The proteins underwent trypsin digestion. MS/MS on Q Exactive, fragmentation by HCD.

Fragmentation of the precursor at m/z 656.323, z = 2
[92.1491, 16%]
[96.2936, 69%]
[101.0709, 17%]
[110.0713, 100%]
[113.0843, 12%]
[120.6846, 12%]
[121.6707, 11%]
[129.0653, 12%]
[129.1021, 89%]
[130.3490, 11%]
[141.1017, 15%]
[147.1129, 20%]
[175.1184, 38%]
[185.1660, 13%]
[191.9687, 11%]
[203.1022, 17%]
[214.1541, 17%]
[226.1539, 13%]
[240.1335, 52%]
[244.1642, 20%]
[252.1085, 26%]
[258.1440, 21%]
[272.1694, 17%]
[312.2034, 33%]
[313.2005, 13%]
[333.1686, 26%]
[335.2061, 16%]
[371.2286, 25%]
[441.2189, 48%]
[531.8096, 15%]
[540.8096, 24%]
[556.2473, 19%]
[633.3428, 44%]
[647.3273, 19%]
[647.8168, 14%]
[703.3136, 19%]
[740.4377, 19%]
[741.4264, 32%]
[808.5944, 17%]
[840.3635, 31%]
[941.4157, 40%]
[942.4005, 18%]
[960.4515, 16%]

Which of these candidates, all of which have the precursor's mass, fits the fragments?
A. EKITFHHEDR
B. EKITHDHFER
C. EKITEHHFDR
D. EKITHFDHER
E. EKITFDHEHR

D fits best. The counts of b and y ions that match are 6 for A, 6 for B, 5 for C, 8 for D and 6 for E.

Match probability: 0.99
Fragment assignments: 175.1184 y1 | 441.2189 y3 | 556.2473 y4 | 703.3136 y5 | 840.3635 y6 | 941.4157 y7 | 258.1440 b2 | 371.2286 b3 | 240.1335 b2-H2O | 647.8168 p-NH3++ | 110.0713 H immonium